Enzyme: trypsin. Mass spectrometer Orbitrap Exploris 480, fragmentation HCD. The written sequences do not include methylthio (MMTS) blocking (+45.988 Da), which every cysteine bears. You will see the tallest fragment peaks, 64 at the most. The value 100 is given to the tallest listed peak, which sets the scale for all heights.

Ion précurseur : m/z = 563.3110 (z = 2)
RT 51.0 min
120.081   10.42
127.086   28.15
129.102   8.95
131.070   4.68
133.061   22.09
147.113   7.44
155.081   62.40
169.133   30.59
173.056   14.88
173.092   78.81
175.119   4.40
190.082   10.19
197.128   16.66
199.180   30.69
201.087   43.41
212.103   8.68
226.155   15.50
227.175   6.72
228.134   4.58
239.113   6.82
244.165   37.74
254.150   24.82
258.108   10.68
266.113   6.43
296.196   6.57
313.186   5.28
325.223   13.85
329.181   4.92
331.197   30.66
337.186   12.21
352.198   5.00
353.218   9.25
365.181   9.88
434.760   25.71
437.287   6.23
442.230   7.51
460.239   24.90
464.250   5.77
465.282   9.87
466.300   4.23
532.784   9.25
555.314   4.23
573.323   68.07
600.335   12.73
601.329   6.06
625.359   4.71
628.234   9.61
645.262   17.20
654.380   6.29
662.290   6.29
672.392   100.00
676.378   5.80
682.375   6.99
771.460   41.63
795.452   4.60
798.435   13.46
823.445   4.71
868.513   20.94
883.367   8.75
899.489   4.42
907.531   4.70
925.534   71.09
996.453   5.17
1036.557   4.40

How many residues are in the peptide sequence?
11 residues.

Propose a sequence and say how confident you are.
AEGPVVIESPK
Confidence: 0.99

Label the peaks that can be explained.
127.086	internal-GP-28
129.102	y1-18
147.113	y1
155.081	internal-GP
169.133	internal-PV-28
173.092	a2
197.128	internal-PV
201.087	b2
226.155	y2-18
244.165	y2
254.150	internal-GPV
258.108	b3
296.196	internal-PVV
313.186	y3-18
331.197	y3
353.218	internal-GPVV
434.760	y8^2+
442.230	y4-18
460.239	y4
555.314	y5-18
573.323	y5
625.359	internal-PVVIES
654.380	y6-18
672.392	y6
771.460	y7
868.513	y8
907.531	y9-18
925.534	y9
1036.557	y10-18

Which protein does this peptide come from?
Ribosomal protein (Mp_1g07500, A0AAF6AMK8), residues 70 to 80 (not unique: other genes encoding it, 1).

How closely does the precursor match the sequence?
Theoretical m/z = 563.3111, thus error = -0.3 ppm.